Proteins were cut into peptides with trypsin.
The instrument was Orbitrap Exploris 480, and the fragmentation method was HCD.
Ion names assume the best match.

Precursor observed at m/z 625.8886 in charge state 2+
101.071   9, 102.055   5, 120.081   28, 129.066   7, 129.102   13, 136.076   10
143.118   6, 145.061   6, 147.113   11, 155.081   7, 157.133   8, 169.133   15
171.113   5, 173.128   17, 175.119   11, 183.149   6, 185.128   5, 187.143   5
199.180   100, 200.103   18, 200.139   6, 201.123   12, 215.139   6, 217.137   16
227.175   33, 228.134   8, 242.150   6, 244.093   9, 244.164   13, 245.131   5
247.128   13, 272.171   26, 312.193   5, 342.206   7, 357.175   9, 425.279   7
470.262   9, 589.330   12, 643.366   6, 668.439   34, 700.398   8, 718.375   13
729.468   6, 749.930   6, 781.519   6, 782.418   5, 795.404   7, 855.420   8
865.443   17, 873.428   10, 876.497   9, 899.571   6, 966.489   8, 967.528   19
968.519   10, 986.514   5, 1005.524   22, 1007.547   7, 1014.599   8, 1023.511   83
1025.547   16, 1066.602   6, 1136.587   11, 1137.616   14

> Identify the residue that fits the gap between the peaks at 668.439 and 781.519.
Observed 113.080, residue mass 113.084, matched to leucine or isoleucine (L/I).

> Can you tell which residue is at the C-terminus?
Lysine, i.e. K.

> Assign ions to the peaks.
101.071 → imm(Q)
129.102 → y1-H2O
147.113 → y1
199.180 → a2
227.175 → b2
244.164 → y2
312.193 → int. IPT
342.206 → b3
357.175 → int. IDQ
425.279 → int. IPTL
470.262 → b4
668.439 → y6
781.519 → y7

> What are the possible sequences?
IIDQIPTLLPK
Probability correct: 99%
Probable co-eluting peptide: IIGTFEEITAR (2+, m/z 625.34): y1 175.119, y5 589.330, y6 718.375, y7 865.443, y8 966.489, y9 1023.511